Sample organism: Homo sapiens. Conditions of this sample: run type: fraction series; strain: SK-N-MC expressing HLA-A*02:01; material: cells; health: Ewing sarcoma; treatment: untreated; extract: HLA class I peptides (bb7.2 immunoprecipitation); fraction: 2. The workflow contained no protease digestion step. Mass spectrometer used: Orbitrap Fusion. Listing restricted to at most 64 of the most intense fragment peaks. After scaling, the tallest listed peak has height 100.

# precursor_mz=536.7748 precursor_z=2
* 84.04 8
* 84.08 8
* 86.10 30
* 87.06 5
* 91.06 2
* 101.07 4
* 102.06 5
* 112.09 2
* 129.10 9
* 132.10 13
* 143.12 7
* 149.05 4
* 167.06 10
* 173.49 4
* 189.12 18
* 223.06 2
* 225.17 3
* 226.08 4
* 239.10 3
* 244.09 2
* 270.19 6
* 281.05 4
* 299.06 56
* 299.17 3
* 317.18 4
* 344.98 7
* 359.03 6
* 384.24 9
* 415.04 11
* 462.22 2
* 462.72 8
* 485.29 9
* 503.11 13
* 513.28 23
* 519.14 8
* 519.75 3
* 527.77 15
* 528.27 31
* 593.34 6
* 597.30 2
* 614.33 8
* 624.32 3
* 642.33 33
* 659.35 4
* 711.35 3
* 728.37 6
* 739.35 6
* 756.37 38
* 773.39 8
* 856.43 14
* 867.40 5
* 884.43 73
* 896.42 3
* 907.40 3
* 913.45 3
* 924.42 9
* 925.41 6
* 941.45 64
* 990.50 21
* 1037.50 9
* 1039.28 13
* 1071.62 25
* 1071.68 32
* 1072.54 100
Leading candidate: RLNEENQGL - firm, 99%
Molecular formula: C43H73N15O17; Calculated mass: 1071.5309 Da; Precursor mass error: +3.9 ppm; Share of listed intensity explained: 66%; Species: Homo sapiens; Measured neutral mass: 1071.535 Da; Order not fixed by the main ion series: R1-L2
Interpreted peaks:
ion	m/z
y1+	132.10
y2+	189.12
y3+	317.18
b2+	270.19
b3+	384.24
b4+	513.28
b5+	642.33
b6+	756.37
b7+	884.43
b8+	941.45
y3-H2O+	299.17
b5-H2O+	624.32
b6-NH3+	739.35
b7-NH3+	867.40
b8-NH3+	924.42
b8-H2O++	462.22
b8-NH3++	462.72
a4+	485.29
a5+	614.33
a6+	728.37
a7+	856.43
a8+	913.45
prec-H2O++	527.77
prec-NH3++	528.27
prec+	1072.54
int(NE-H2O)	226.08
int(NE)	244.09
immonium E-H2O	84.04
immonium L/I	86.10
immonium N	87.06
immonium Q	101.07
immonium E	102.06
immonium R-NH3	112.09